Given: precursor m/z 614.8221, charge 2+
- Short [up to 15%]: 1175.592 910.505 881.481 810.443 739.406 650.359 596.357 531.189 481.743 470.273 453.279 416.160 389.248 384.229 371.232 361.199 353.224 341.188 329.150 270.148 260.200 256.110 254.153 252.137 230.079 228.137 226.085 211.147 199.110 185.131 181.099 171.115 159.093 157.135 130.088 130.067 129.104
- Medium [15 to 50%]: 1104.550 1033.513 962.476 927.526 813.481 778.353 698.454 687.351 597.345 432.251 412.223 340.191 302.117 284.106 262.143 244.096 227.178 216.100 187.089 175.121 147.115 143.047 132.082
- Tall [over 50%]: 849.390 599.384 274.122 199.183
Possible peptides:
1) DWNDVPIELK (confidence 0.99)
Precursor mass error: +13.1 ppm
Cleavages seen: 7 of 9
Neutral mass: 1227.630 Da
Fragment assignments: y1-H2O+ = 129.104, y1-NH3+ = 130.088, y1+ = 147.115, immonium W = 159.093, y2+ = 260.200, a2+ = 274.122, b2-H2O+ = 284.106, b2+ = 302.117, internal NDV = 329.150, internal PIE = 340.191, y3-H2O+ = 371.232, y3+ = 389.248, b3+ = 416.160, internal PIEL = 453.279, b4+ = 531.189, y5+ = 599.384, y6+ = 698.454, y7+ = 813.481, y8-NH3+ = 910.505, y8+ = 927.526

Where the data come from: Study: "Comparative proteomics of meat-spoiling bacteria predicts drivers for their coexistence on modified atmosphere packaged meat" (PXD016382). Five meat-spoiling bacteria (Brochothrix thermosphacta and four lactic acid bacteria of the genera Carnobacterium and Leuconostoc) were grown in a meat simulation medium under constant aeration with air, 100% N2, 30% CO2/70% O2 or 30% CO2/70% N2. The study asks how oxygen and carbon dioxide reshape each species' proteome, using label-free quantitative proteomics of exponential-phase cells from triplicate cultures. Recorded for this sample: material: bacterial cells; medium: meat simulation medium; time: exponential growth phase. Proteins were subjected to digestion with trypsin. Peptides were fragmented with HCD and the spectra were recorded on Q Exactive HF-X.